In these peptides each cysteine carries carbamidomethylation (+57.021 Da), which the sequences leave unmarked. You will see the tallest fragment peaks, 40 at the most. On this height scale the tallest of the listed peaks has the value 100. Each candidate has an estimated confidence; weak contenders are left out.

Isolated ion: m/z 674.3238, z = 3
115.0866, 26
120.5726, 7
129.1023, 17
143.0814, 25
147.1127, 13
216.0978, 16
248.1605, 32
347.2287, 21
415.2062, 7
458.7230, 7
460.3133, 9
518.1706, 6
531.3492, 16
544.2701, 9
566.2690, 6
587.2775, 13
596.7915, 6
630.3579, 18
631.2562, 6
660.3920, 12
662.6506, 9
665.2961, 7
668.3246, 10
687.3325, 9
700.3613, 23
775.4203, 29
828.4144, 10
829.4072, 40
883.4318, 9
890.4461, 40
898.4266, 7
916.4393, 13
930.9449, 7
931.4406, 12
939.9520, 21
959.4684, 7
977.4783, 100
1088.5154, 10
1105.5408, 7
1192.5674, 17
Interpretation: AANSKDIQ(deam)SQSDDEALVTK (highly likely, 90%)
Modifications: deamidation on Q8 | Chemical formula: C82H137N23O36 | Intensity explained: 88% | Bond coverage: 14 of 18 | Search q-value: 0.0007 | Observed mass: 2019.950 Da | Residues the ladder does not order: N3-D6
Matched peaks: 115.09 is a2 | 129.10 is y1-H2O | 143.08 is b2 | 147.11 is y1 | 216.10 is internal-SQ | 248.16 is y2 | 347.23 is y3 | 415.21 is b8²⁺ | 458.72 is b9²⁺ | 460.31 is y4 | 531.35 is y5 | 544.27 is y10-H2O²⁺ | 566.27 is b11²⁺ | 587.28 is b6 | 596.79 is y11²⁺ | 660.39 is y6 | 668.32 is prec-H2O³⁺ | 700.36 is b7 | 775.42 is y7 | 829.41 is b8 | 890.45 is y8 | 898.43 is b9-H2O | 916.44 is b9 | 930.94 is y17-H2O²⁺ | 931.44 is y17-NH3²⁺ | 939.95 is y17²⁺ | 959.47 is y9-H2O | 977.48 is y9 | 1088.52 is y10-NH3 | 1105.54 is y10 | 1192.57 is y11

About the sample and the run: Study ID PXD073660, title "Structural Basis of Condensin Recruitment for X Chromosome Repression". Source species: Caenorhabditis elegans. Sample details: treatment: BS3 cross-linking; dose: 0.5 mM BS3; extract: in-gel trypsin digest of cross-linked bands. Digested with trypsin. What were the spectra measured on? Orbitrap Ascend.